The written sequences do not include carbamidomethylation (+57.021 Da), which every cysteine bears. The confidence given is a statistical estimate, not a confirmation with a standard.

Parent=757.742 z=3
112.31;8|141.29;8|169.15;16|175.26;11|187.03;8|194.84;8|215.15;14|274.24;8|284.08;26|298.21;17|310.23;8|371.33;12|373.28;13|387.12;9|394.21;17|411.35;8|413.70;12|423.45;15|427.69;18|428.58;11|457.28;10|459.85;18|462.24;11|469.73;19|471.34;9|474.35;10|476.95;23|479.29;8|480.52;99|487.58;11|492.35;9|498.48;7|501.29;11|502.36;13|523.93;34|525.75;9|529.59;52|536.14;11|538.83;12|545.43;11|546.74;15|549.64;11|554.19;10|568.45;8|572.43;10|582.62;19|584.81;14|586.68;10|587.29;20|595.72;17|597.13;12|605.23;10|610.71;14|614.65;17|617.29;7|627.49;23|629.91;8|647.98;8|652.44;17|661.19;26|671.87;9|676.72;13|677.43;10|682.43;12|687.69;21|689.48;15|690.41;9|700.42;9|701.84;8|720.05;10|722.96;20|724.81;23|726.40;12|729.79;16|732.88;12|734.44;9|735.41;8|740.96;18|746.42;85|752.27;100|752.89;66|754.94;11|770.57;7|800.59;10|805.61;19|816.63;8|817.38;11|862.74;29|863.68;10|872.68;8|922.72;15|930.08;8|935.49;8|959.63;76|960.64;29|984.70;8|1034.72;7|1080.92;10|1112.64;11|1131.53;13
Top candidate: LTIMQIDPAELSPGEFAAIVR
ID confidence: 0.99
Formula: C102H167N25O31S; Share of listed intensity explained: 25%; Backbone bonds with an ion: 11 of 20; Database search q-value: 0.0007; Order not fixed by the main ion series: L1-T2, I3-I6, D7-E10, A17-I19
Fragment matches: y1 175.26; b2 215.15; y2 274.24; b3-H2O 310.23; y9²⁺ 480.52; y10²⁺ 523.93; y5 529.59; b12-H2O²⁺ 647.98; y6 676.72; b6 700.42; y7 805.61; y8 862.74; y8+i 863.68; y9 959.63; y9+i 960.64; b10 1112.64

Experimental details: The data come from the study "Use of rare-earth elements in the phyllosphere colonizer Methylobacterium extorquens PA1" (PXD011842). Sample organism: Methylorubrum extorquens PA1. The sample: strain: PA1; material: bacterial cells. Peptides were generated by digestion with trypsin. Which instrument and fragmentation? Orbitrap Fusion and HCD. Fragment masses are of low resolution, good to about 0.5 m/z.